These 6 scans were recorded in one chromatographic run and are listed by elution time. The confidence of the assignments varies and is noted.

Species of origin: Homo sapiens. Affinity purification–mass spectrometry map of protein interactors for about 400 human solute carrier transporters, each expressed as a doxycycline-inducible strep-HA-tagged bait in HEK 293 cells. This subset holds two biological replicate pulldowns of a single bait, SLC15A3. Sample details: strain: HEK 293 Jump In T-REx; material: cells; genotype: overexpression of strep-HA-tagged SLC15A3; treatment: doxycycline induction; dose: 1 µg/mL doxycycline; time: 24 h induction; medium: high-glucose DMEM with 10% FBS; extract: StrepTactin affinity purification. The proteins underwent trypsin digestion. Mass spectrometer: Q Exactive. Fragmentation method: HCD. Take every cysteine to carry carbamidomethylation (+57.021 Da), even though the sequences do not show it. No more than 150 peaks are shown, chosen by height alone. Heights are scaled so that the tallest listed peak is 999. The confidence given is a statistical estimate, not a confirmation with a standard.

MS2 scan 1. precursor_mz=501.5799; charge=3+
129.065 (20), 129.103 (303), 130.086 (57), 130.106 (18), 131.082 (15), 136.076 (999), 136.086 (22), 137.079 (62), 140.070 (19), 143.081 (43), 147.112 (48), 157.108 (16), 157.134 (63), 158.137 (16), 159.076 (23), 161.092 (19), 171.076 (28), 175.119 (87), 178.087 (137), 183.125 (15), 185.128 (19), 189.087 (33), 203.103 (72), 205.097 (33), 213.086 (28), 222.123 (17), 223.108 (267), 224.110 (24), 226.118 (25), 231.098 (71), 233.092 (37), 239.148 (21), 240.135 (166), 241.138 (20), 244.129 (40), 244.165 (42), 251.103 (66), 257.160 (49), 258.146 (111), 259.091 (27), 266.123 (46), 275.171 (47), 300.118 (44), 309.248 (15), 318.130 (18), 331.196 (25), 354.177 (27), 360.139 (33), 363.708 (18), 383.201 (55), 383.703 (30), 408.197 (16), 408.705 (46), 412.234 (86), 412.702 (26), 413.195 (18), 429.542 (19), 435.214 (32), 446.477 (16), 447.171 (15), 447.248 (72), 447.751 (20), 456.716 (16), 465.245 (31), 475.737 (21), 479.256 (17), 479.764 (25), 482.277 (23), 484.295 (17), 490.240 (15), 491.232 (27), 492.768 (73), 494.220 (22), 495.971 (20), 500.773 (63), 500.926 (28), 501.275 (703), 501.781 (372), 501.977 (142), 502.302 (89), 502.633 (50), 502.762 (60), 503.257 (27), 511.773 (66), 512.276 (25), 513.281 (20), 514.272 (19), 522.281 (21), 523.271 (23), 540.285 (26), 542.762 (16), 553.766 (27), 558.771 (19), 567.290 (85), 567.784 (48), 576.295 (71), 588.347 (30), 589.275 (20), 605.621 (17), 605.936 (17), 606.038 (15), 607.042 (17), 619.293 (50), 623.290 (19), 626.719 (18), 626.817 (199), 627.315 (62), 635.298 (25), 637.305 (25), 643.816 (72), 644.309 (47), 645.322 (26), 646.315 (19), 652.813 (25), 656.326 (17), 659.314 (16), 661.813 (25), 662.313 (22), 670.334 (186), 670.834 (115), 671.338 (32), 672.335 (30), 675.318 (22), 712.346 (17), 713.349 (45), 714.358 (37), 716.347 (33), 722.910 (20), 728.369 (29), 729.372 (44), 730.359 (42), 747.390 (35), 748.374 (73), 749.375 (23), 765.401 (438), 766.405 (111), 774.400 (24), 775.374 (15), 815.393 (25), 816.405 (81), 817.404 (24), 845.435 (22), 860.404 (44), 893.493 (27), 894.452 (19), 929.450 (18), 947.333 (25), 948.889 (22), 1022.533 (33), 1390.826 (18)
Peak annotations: 147.112: y(1) | 275.171: y(2) | 412.234: y(3) | 540.285: y(4) | 765.401: y(6) | 383.201: y(6)++ | 893.493: y(7) | 447.248: y(7)++ | 1022.533: y(8) | 511.773: y(8)++ | 576.295: y(9)++ | 626.817: y(10)++ | 670.334: y(11)++ | 251.103: b(2) | 129.103: y(1)-H2O | 130.086: y(1)-NH3 | 257.160: y(2)-H2O | 258.146: y(2)-NH3 | 522.281: y(4)-H2O | 523.271: y(4)-NH3 | 748.374: y(6)-NH3 | 503.257: y(8)-NH3++ | 567.290: y(9)-H2O++ | 567.784: y(9)-NH3++ | 661.813: y(11)-NH3++ | 233.092: b(2)-H2O | 223.108: a(2) | 161.092: internal ST-CO | 171.076: internal ST-H2O | 189.087: internal ST | 203.103: internal TE-CO | 213.086: internal TE-H2O | 226.118: internal PQ | 231.098: internal TE | 259.091: internal EE | 266.123: internal QH | 300.118: internal STE-H2O | 318.130: internal STE | 354.177: internal PQQ | 360.139: internal TEE | 447.171: internal STEE | 491.232: internal PQQH | 619.293: internal PQQHQ | 136.076: Imm-Y | 130.106: y(1)-H2O M+1 | 137.079: Imm-Y M+1 | 224.110: a(2) M+1 | 383.703: y(6)++ M+1 | 447.751: y(7)++ M+1 | 512.276: y(8)++ M+1 | 627.315: y(10)++ M+1 | 662.313: y(11)-NH3++ M+1 | 670.834: y(11)++ M+1 | 671.338: y(11)++ M+2 | 749.375: y(6)-NH3 M+1 | 766.405: y(6) M+1
Match: YSTEEKPQQHQK - 99%
Modified residues: none | From protein: m-AAA protease-interacting protein 1, mitochondrial (MAIP1, Q8WWC4) | Organism: Homo sapiens

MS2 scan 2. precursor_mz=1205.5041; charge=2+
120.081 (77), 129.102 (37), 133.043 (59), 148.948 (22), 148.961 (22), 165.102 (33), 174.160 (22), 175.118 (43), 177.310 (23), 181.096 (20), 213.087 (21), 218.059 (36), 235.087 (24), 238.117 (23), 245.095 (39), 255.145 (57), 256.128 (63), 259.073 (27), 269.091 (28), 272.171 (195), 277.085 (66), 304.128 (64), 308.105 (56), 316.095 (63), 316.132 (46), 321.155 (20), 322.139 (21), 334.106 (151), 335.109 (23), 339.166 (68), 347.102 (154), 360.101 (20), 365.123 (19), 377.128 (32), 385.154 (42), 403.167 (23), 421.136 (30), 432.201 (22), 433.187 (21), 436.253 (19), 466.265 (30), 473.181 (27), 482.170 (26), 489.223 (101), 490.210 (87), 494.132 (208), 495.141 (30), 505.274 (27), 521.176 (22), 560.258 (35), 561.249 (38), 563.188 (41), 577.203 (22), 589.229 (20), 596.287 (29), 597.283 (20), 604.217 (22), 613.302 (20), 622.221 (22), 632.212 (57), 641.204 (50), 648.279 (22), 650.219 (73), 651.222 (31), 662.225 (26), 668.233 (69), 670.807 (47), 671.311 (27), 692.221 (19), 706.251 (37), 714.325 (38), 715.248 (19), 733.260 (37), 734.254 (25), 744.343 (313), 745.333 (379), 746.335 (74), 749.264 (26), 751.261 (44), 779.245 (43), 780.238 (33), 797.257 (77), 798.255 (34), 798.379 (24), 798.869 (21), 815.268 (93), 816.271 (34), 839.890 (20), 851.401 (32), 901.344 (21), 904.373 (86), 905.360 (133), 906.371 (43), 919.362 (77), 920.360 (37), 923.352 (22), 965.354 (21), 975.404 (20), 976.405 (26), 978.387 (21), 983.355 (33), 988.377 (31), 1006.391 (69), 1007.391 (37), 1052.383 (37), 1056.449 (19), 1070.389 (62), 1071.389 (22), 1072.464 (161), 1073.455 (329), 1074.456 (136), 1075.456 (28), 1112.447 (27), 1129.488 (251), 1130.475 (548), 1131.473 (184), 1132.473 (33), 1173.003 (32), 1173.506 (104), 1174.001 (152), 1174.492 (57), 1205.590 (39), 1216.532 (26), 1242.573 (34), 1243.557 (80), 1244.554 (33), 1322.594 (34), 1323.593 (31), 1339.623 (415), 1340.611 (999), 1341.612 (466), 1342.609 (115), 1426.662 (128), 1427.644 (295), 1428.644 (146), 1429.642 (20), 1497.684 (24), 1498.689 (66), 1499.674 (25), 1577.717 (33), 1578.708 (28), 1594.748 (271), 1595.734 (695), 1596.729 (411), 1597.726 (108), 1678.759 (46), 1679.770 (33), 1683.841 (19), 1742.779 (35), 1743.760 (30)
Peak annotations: no ion series assigned
Match: no reliable match

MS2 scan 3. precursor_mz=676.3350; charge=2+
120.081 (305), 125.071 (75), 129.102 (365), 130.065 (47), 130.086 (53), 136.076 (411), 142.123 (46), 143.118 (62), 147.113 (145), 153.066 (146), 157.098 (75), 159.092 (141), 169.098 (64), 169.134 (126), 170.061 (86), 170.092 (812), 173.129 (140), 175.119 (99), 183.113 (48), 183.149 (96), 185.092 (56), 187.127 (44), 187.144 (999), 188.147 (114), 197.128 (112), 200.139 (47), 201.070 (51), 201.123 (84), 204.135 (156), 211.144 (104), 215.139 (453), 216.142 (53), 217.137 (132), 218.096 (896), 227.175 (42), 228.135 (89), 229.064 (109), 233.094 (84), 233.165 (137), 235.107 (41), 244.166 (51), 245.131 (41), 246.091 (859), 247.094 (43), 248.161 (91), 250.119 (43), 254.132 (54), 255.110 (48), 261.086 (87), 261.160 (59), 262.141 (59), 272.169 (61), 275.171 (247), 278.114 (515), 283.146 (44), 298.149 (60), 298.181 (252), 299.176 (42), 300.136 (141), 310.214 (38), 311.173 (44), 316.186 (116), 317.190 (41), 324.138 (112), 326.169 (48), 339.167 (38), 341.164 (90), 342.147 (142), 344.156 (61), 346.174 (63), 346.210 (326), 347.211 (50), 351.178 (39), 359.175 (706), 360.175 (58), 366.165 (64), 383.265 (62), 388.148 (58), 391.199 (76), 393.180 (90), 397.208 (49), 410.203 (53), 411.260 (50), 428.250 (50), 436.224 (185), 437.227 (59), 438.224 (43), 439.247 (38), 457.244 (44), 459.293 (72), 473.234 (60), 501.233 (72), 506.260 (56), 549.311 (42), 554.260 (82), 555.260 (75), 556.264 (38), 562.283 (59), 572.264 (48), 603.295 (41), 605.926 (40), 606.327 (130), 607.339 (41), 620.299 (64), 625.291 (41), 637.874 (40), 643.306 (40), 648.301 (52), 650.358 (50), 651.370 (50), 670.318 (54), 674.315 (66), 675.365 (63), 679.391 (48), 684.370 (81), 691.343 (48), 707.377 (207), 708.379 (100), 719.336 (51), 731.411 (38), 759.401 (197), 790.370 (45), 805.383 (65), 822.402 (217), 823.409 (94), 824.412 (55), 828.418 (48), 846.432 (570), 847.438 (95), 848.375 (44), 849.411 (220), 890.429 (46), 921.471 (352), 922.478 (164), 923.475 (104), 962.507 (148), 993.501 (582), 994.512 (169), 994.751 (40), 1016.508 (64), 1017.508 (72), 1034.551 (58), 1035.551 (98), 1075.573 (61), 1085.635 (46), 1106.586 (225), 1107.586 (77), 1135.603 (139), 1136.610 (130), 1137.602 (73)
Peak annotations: 147.113: y(1) | 204.135: y(2) | 275.171: y(3) | 346.210: y(4) | 459.293: y(5) | 759.401: y(8) | 846.432: y(9) | 993.501: y(10) | 1106.586: y(11) | 246.091: b(2) | 359.175: b(3) | 129.102: y(1)-H2O | 130.086: y(1)-NH3 | 684.370: y(7)-H2O | 828.418: y(9)-H2O | 229.064: b(2)-NH3 | 341.164: b(3)-H2O | 342.147: b(3)-NH3 | 218.096: a(2) | 388.148: internal SGT[Formyl]N | 120.081: Imm-F | 247.094: b(2) M+1 | 347.211: y(4) M+1 | 360.175: b(3) M+1 | 847.438: y(9) M+1 | 994.512: y(10) M+1 | 1107.586: y(11) M+1
Match: NMLFSGT[Formyl]NIAAGK - 85%; alternatively none of these - 15%
Modified residues: formylation on T7

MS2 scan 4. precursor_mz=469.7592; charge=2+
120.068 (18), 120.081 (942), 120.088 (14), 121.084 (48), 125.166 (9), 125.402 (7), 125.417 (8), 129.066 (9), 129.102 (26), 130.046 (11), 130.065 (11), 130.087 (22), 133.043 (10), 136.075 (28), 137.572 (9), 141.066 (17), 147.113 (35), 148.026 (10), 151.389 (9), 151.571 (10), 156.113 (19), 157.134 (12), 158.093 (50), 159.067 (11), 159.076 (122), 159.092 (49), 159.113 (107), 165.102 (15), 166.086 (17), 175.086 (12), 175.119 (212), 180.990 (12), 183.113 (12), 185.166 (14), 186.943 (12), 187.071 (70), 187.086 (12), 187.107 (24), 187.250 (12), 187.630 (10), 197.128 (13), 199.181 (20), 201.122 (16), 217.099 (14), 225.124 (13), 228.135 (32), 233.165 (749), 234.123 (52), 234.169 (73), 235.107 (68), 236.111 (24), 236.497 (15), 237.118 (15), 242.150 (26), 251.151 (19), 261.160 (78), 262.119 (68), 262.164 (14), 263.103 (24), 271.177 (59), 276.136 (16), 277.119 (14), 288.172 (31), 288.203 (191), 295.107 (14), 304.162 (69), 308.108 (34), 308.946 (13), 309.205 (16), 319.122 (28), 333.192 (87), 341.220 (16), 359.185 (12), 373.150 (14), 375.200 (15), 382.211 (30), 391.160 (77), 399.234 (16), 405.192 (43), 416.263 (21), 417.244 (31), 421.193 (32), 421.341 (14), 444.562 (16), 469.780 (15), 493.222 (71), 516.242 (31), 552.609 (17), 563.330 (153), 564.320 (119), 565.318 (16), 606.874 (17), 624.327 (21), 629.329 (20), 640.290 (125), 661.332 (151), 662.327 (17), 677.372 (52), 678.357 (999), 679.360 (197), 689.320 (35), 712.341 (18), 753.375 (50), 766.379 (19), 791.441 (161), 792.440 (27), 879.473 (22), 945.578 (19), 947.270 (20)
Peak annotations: 175.119: y(1) | 288.203: y(2) | 417.244: y(3) | 564.320: y(4) | 678.357: y(5) | 791.441: y(6) | 261.160: b(2) | 375.200: b(3) | 158.093: y(1)-NH3 | 271.177: y(2)-NH3 | 399.234: y(3)-H2O | 661.332: y(5)-NH3 | 233.165: a(2) | 228.135: internal IN | 234.123: internal NF-CO | 262.119: internal NF | 277.119: internal FQ[Deamidated] | 391.160: internal NFQ[Deamidated] | 120.081: Imm-F | 121.084: Imm-F M+1 | 234.169: a(2) M+1 | 262.164: b(2) M+1 | 565.318: y(4) M+1 | 679.360: y(5) M+1 | 792.440: y(6) M+1
Match: FINFQ[Deamidated]LR - 50%; alternatively FIN[Deamidated]FQLR - 45%
From protein: Translocating chain-associated membrane protein 1 (TRAM1, Q15629) | Organism: Homo sapiens

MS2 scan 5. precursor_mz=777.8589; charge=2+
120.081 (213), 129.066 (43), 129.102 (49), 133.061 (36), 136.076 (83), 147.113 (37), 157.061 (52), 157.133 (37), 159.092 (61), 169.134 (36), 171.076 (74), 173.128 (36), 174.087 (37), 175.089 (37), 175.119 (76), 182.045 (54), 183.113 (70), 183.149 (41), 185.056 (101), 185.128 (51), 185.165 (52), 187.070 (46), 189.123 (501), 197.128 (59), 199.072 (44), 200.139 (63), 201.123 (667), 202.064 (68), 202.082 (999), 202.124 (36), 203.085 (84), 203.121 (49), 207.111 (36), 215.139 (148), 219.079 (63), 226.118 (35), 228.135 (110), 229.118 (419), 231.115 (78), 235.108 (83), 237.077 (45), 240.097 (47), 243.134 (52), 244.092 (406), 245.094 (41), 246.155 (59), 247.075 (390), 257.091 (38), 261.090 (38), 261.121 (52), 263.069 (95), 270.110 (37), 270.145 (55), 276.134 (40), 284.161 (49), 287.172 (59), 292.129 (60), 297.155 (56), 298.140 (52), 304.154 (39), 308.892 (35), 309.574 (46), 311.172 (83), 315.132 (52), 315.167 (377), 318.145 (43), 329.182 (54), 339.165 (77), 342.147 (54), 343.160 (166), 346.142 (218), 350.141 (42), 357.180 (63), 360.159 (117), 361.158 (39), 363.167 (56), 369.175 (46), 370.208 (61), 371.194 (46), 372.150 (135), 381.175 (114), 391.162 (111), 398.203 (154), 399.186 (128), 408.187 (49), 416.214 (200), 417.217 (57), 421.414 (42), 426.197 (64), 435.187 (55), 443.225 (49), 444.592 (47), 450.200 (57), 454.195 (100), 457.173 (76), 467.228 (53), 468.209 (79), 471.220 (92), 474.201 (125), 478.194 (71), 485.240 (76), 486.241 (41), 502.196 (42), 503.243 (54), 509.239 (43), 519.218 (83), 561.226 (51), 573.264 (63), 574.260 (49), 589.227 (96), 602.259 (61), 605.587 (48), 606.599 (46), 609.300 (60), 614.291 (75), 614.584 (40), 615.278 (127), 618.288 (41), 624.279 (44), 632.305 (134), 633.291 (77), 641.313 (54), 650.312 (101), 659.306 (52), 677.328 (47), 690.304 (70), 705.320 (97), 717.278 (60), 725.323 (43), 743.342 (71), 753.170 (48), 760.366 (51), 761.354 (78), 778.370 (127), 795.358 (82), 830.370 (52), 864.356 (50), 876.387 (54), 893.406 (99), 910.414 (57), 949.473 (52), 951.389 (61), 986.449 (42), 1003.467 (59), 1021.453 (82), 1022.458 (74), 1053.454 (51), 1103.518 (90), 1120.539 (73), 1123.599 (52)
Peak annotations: 189.123: y(2) | 304.154: y(3) | 435.187: y(4) | 202.082: b(2) | 315.167: b(3) | 416.214: b(4) | 503.243: b(5) | 650.312: b(6) | 893.406: b(9) | 1021.453: b(10) | 1120.539: b(11) | 830.370: y(8)-H2O | 185.056: b(2)-NH3 | 297.155: b(3)-H2O | 298.140: b(3)-NH3 | 398.203: b(4)-H2O | 399.186: b(4)-NH3 | 485.240: b(5)-H2O | 632.305: b(6)-H2O | 633.291: b(6)-NH3 | 690.304: b(7)-NH3 | 760.366: b(8)-H2O | 761.354: b(8)-NH3 | 876.387: b(9)-NH3 | 1003.467: b(10)-H2O | 1103.518: b(11)-NH3 | 174.087: a(2) | 287.172: a(3) | 244.092: internal GAD | 276.134: internal FGA | 292.129: internal SFG | 311.172: internal NLT-H2O | 315.132: internal ADQ | 329.182: internal NLT | 343.160: internal DQV | 346.142: internal VMD | 360.159: internal MDL | 363.167: internal SFGA | 372.150: internal GADQ | 391.162: internal FGAD | 474.201: internal DQVM | 120.081: Imm-F | 203.085: b(2) M+1 | 245.094: internal GAD M+1 | 417.217: b(4) M+1 | 486.241: b(5)-H2O M+1 | 1022.458: b(10) M+1
Match: SNLTSFGADQVMDLG - 99%
Modified residues: none | From protein: Solute carrier family 15 member 3 (SLC15A3, Q8IY34) | Organism: Homo sapiens

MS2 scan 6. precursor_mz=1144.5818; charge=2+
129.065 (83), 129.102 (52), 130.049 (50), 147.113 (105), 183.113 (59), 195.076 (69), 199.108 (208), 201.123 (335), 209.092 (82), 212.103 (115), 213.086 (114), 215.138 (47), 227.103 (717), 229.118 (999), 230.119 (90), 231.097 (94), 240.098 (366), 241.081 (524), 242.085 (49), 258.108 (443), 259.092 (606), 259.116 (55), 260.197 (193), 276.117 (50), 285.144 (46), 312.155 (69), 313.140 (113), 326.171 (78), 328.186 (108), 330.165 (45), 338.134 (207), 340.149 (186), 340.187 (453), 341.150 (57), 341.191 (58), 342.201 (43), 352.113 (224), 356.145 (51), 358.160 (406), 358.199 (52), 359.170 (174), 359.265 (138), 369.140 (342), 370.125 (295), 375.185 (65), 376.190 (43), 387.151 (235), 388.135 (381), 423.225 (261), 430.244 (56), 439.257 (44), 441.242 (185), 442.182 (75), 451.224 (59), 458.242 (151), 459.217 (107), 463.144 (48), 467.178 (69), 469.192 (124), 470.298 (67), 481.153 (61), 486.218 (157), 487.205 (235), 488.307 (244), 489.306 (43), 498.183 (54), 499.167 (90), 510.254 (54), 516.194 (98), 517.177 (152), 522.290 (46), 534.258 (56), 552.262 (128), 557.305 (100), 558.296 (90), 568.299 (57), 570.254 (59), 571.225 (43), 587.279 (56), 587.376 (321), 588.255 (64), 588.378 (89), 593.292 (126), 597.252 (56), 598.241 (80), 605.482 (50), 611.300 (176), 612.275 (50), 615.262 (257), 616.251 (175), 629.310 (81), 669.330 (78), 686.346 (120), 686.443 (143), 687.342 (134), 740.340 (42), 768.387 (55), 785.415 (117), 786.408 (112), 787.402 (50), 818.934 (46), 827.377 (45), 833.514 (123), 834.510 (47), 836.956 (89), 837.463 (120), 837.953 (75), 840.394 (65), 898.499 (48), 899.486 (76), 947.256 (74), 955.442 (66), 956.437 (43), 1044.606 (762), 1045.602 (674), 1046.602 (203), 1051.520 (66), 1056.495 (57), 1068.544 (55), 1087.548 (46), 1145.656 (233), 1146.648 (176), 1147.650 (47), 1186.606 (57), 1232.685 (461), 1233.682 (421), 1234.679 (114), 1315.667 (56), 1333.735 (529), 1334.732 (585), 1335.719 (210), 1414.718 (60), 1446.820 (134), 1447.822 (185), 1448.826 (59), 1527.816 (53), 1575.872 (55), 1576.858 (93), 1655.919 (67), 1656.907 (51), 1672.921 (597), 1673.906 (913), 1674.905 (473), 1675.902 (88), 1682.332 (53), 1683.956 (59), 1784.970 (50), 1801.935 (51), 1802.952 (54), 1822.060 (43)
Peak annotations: 147.113: y(1) | 260.197: y(2) | 359.265: y(3) | 488.307: y(4) | 587.376: y(5) | 686.443: y(6) | 833.514: y(7) | 1044.606: y(9) | 1232.685: y(11) | 1333.735: y(12) | 1446.820: y(13) | 1575.872: y(14) | 1672.921: y(15) | 836.956: y(15)++ | 229.118: b(2) | 358.160: b(3) | 486.218: b(4) | 615.262: b(5) | 129.102: y(1)-H2O | 470.298: y(4)-H2O | 340.149: b(3)-H2O | 469.192: b(4)-NH3 | 597.252: b(5)-H2O | 598.241: b(5)-NH3 | 201.123: a(2) | 330.165: a(3) | 328.186: internal VVE | 338.134: internal EPE-H2O | 340.187: internal PEL | 342.201: internal EVI | 356.145: internal EPE | 359.170: internal PNF | 369.140: internal EEQ-H2O | 387.151: internal EEQ | 458.242: internal PNFV | 516.194: internal EEQE | 557.305: internal PNFVV | 629.310: internal PELTST | 686.346: internal PNFVVE | 230.119: b(2) M+1 | 341.150: b(3)-H2O M+1 | 341.191: internal PEL M+1 | 489.306: y(4) M+1 | 588.378: y(5) M+1 | 834.510: y(7) M+1 | 837.463: y(15)++ M+1 | 1045.602: y(9) M+1 | 1046.602: y(9) M+2 | 1233.682: y(11) M+1 | 1234.679: y(11) M+2 | 1334.732: y(12) M+1 | 1447.822: y(13) M+1 | 1448.826: y(13) M+2
Match: VEEQEPELTSTPNFVVEVIK picked at isotope +1 - 75%; alternatively VEEQ[Deamidated]EPELTSTPNFVVEVIK - 10%; alternatively none of these - 15%
From protein: Complement component 1 Q subcomponent-binding protein, mitochondrial (C1QBP, Q07021) | Organism: Homo sapiens